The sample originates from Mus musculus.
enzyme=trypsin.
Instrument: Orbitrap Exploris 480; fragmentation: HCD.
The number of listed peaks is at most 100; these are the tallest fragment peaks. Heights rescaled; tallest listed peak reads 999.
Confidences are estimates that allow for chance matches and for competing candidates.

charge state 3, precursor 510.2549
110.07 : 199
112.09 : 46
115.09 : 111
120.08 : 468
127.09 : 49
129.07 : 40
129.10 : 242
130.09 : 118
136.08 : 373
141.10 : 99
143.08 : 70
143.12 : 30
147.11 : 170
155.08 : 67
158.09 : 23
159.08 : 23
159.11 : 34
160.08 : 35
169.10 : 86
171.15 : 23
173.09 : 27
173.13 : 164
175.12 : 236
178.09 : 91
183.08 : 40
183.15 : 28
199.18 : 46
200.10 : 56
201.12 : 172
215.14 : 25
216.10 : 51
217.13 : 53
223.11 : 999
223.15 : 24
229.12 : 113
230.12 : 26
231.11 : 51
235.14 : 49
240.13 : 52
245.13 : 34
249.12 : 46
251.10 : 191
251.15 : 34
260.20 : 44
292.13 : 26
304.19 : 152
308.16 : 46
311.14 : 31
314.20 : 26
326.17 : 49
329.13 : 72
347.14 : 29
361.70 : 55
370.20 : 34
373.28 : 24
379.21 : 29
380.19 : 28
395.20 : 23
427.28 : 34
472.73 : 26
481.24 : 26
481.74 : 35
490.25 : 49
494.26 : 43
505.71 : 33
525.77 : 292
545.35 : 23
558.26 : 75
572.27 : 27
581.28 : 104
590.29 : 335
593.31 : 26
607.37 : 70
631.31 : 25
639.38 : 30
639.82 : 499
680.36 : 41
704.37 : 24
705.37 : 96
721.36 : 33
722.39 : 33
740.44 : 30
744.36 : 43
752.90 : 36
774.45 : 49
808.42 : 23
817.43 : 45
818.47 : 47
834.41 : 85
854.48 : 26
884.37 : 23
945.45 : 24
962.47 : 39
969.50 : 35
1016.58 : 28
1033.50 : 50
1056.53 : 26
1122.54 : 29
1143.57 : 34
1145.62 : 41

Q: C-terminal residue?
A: R, that is, arginine.

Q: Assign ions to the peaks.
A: 175.12 (y1), 607.37 (y4), 304.19 (y4²⁺), 722.39 (y5), 361.70 (y5²⁺), 490.25 (y7²⁺), 525.77 (y8²⁺), 590.29 (y9²⁺), 639.82 (y10²⁺), 721.36 (y11²⁺), 251.10 (b2), 158.09 (y1-NH3), 314.20 (y2-NH3), 427.28 (y3-NH3), 705.37 (y5-NH3), 834.41 (y6-NH3), 962.47 (y7-NH3), 481.24 (y7-H2O²⁺), 481.74 (y7-NH3²⁺), 1033.50 (y8-NH3), 581.28 (y9-H2O²⁺), 631.31 (y10-NH3²⁺), 223.11 (a2), 200.10 (int. AQ), 201.12 (int. VE-CO), 229.12 (int. VE), 112.09 (imm(R-NH3)), 136.08 (imm(Y))

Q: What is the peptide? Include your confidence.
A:
* SYVEAQEDYLRR 90%